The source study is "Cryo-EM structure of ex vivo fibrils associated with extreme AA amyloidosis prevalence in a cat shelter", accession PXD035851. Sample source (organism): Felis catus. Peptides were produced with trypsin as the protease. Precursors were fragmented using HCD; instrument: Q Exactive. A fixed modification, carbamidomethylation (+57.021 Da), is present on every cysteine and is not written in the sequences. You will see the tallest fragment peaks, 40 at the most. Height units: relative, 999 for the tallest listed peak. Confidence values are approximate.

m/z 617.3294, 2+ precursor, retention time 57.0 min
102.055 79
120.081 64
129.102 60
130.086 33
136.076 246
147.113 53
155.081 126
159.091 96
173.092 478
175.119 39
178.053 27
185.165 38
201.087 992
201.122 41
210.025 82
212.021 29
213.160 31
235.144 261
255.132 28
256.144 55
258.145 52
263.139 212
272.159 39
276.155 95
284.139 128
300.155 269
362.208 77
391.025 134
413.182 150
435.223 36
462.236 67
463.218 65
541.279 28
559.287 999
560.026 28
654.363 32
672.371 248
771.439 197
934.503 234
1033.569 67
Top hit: AEVYVIPWEK (confidence 0.99)
Modifications: none; Theoretical neutral mass: 1232.6441 Da; Error: +0.1 ppm; Explained intensity: 90%; Backbone bonds with an ion: 8 of 9; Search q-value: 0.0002; Protein's organism: Felis catus
Identified fragments:
  559.287 y4
  201.087 b2
  173.092 a2
  300.155 b3
  235.144 internal-VY-CO
  672.371 y5
  136.076 imm(Y)
  934.503 y7
  263.139 internal-VY
  771.439 y6
  413.182 internal-PWE
  284.139 internal-PW
  159.091 imm(W)
  276.155 y2
  102.055 imm(E)
  362.208 internal-VYV
  462.236 y3
  1033.569 y8
  463.218 b4
  129.102 y1-H2O
  256.144 internal-PW-CO
  147.113 y1
  258.145 y2-H2O
  272.159 a3
  185.165 internal-VI-CO
  435.223 a4
  130.086 y1-NH3
  654.363 y5-H2O
  213.160 internal-VI
  541.279 y4-H2O